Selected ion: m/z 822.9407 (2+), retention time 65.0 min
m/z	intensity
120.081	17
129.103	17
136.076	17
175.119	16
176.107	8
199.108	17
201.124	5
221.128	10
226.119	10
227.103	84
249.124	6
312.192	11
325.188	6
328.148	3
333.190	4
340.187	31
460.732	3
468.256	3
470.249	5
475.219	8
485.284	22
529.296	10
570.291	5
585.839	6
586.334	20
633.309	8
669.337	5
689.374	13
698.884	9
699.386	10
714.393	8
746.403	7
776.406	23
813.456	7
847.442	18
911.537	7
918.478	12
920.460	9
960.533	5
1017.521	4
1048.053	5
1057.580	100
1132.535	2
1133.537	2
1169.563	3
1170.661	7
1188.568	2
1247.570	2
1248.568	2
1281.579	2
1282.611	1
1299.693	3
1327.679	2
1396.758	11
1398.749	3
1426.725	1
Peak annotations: 1057.580 y9; 340.187 int PEI; 136.076 imm. Y; 120.081 imm. F; 175.119 y1; 312.192 int IPT; 1396.758 y12; 529.296 y9²⁺; 699.386 y12²⁺ iso1; 221.128 a2; 698.884 y12²⁺; 633.309 y5; 475.219 b4; 746.403 y6; 1170.661 y10; 249.124 b2; 585.839 y10²⁺; 570.291 b5-H2O; 470.249 y4; 960.533 y8; 333.190 y3; 328.148 int TPE; 1299.693 y11
Assignment: FTPEIPTLLYHGTR
Probability correct: 95%
Monoisotopic mass: 1643.8671 Da | Intensity explained: 48% | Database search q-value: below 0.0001 | Protein: Lymphocyte-specific helicase (Hells, Q60848) | Protein's organism: Mus musculus | Observed mass: 1643.867 Da | Stretches of unproven order: F1-T2, T7-L8, G12-T13

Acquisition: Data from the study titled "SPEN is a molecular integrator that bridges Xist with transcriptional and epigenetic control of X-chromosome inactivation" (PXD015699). Source species: Mus musculus. Sample conditions: material: nuclear extract; extract: GFP-trap immunoprecipitate. The peptides result from digestion with trypsin. The mass spectrometer used was Q Exactive HF-X, with HCD as the fragmentation method.